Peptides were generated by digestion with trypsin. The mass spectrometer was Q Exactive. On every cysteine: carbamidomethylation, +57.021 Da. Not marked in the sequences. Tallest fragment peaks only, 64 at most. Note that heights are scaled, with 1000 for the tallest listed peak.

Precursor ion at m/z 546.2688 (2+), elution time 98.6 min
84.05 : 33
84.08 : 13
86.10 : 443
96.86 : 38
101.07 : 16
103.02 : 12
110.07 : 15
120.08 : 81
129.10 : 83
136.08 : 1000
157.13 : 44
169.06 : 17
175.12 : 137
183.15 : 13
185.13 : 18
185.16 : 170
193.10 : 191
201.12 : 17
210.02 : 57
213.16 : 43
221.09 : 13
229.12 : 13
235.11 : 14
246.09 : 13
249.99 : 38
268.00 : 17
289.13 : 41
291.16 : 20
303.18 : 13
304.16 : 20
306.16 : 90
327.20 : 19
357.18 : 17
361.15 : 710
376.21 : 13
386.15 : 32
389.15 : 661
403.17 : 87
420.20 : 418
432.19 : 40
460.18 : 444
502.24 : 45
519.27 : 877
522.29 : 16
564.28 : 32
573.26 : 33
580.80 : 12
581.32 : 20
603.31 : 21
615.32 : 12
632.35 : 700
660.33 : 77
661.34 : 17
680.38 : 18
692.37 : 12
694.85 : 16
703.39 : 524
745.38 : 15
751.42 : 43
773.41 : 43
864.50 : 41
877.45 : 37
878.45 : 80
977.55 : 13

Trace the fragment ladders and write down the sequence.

A neutral mass of 1090.523 Da follows from the precursor at m/z 546.2688 with charge 2+.

From the C-terminus, the y series, with water plus one proton (19.018) as its origin:
y1 175.12: +156.10 = R
y2 306.16: +131.04 = M
y3 420.20: +114.04 = N
y4 519.27: +99.07 = V
y5 632.35: +113.08 = L/I
y6 703.39: +71.04 = A
Subtract the last y ion from the whole peptide (MH+): 388.14 = an unread stretch

b series, N-terminal end first, starting from the mass of a proton (1.007):
b 169.06: +168.05 = an unread stretch
b 389.15: +220.09 = a mass that would fit G + Y
b 460.18: +71.03 = A
b 573.26: +113.08 = L/I

These steps get as far as [168.05 Da][220.09 Da]ALVNMR, leaving the gaps open. Any L could be I.

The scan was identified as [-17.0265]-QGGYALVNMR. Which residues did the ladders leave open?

[-17.0265]-QG accounts for the 168.05 gap (calc. 168.053).
GY accounts for the 220.09 gap (calc. 220.085).
Its calculated mass is 1090.523 Da, and the precursor gives 1090.523.

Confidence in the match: almost certain, 99%
Annotation:
  136.08 Y immonium
  519.27 y4
  361.15 a4
  632.35 y5
  389.15 b4
  703.39 y6
  460.18 b5
  86.10 L/I immonium
  420.20 y3
  193.10 internal-GY-CO
  185.16 internal-LV-CO
  175.12 y1
  306.16 y2
  403.17 y3-NH3
  502.24 y4-NH3
  157.13 internal-AL-CO
  213.16 internal-LV
  289.13 y2-NH3
  432.19 a5
  573.26 b6
  84.05 a1
  327.20 internal-LVN
  185.13 internal-AL
  169.06 b2
  101.07 Q immonium
  235.11 internal-YA
  246.09 internal-NM
  221.09 internal-GY
  615.32 y5-NH3
Probably mixed in: QRPQAVALILDEQR (3+), giving y2 303.18, b5 581.32, y5 660.33, b6 680.38, b7 751.42, y6 773.41, b8 864.50